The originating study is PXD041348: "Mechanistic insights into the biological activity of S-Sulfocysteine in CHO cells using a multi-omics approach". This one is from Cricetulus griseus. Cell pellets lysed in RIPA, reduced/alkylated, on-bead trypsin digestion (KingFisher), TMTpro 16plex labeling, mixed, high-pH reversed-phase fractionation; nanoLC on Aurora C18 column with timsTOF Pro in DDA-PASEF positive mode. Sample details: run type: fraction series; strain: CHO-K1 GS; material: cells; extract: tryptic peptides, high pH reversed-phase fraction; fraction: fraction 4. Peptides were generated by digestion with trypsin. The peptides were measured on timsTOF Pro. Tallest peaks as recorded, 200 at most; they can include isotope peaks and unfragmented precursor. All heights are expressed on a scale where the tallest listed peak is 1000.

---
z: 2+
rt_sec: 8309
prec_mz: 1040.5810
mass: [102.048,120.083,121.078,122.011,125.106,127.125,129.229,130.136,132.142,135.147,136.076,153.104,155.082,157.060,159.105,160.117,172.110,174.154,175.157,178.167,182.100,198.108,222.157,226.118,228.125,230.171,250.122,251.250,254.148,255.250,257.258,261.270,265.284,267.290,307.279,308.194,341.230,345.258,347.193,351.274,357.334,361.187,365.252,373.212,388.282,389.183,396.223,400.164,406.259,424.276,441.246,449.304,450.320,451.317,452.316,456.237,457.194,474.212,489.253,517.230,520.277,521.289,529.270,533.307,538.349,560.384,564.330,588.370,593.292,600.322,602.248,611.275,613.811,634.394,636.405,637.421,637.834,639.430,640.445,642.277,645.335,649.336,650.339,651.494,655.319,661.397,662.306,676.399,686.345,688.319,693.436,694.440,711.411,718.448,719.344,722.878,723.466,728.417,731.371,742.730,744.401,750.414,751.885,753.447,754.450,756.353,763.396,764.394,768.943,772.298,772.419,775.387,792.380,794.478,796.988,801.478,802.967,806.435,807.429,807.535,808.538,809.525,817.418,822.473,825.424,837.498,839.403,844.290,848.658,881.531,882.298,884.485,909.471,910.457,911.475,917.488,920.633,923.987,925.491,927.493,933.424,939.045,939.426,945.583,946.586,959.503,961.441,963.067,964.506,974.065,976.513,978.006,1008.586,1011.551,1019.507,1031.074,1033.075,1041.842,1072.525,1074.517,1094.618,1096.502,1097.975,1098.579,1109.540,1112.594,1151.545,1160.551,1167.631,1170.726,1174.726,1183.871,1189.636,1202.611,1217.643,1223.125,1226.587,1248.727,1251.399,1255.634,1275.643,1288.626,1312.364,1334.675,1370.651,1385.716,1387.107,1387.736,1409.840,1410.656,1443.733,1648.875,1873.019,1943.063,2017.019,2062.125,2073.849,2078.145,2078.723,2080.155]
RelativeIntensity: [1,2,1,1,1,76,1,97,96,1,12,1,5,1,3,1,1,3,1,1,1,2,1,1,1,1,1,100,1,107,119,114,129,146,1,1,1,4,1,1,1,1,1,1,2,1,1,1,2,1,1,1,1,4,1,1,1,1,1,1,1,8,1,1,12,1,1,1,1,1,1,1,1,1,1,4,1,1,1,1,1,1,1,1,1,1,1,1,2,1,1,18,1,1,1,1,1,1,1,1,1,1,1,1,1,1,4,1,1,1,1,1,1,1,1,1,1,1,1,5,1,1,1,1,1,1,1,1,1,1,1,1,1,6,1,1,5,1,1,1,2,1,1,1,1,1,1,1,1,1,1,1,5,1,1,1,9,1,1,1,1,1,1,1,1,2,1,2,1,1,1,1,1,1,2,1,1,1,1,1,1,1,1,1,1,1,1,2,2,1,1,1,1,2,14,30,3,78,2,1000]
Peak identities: 120.083 = Imm-F | 127.125 = reporter ion | 130.136 = reporter ion | 132.142 = reporter ion | 135.147 = reporter ion | 136.076 = Imm-Y | 406.259 = b1 | 451.317 = y1 | 452.316 = y1+i | 521.289 = b2 | 538.349 = y2 | 637.421 = y3 | 649.336 = b3 | 650.339 = b3+i | 694.440 = y4 | 763.396 = b4 | 764.394 = b4+i | 807.535 = y5 | 808.538 = y5+i | 910.457 = b5 | 1160.551 = b7 | 1170.726 = y8 | 1255.634 = b8-H2O | 1443.733 = b10 | 2080.155 = precursor
First choice: [TMTpro]-TDQNFYSLLGVSK[TMTpro] (confidence 0.60)